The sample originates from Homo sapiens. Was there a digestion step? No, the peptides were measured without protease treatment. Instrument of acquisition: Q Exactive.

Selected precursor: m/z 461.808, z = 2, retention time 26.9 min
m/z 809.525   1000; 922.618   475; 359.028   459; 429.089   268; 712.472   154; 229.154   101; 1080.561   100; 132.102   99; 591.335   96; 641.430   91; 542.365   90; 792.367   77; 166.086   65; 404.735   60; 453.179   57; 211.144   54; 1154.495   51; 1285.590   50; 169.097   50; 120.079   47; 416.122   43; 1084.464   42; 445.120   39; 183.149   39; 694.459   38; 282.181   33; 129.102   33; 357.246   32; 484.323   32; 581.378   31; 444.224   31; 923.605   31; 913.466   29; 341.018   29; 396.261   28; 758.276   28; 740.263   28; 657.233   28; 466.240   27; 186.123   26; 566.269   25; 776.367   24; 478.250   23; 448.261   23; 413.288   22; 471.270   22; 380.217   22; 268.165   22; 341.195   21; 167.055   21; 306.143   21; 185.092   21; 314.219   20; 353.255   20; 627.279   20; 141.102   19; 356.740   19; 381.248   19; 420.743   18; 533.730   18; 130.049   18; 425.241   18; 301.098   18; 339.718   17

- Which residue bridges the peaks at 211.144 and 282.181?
  The difference is 71.037, which corresponds to alanine (A), residue mass 71.037.

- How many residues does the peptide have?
  The peptide is 9 residues long.

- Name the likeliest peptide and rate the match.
  #1 LPAVGKKPL: 99%

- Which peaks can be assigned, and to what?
  132.102: y1
229.154: y2
357.246: y3
542.365: y5
641.430: y6
712.472: y7
356.740: y7++
809.525: y8
211.144: b2
282.181: b3
381.248: b4
694.459: b7
396.261: b8++
183.149: a2
353.255: a4
268.165: internal PAV
314.219: internal GKK
413.288: internal VGKK
581.378: internal PAVGKK

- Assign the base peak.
  The ion observed at m/z 809.525 is y8. It represents the last 8 residues (PAVGKKPL), charge 1+.

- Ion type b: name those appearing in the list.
  b2, b3, b4, b7 and b8.

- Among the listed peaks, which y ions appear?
  y1, y2, y3, y5, y6, y7 and y8.

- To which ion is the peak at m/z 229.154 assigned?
  At m/z 229.154 the ion is y2, which denotes the last 2 residues (PL), charge 1+.